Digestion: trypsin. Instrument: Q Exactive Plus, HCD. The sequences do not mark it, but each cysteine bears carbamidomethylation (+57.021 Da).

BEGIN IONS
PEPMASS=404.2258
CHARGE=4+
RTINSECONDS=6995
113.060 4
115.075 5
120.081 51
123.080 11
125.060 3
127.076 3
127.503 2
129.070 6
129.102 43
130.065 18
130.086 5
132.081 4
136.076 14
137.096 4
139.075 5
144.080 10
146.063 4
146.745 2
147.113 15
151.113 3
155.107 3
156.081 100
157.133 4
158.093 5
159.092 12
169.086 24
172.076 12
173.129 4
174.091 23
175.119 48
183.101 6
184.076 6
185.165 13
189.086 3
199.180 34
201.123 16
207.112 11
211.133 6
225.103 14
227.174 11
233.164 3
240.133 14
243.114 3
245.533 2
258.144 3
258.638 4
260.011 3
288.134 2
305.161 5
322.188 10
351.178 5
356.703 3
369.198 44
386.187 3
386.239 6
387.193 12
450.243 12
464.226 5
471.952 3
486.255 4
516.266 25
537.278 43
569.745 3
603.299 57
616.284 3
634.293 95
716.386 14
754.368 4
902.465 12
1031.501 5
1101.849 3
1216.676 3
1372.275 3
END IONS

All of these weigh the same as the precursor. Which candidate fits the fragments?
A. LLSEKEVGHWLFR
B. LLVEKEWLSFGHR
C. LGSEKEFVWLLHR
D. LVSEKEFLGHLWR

B, which is LLVEKEWLSFGHR. Matching the b and y ions to the spectrum gives 3 for A, 9 for B, 3 for C and 1 for D.

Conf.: confident
Ions assigned: 175.119: y1, 369.198: y3, 516.266: y4, 258.638: y4++, 603.299: y5, 716.386: y6, 902.465: y7, 1031.501: y8, 227.174: b2, 158.093: y1-NH3, 199.180: a2, 486.255: int VEKE, 120.081: immonium F, 159.092: immonium W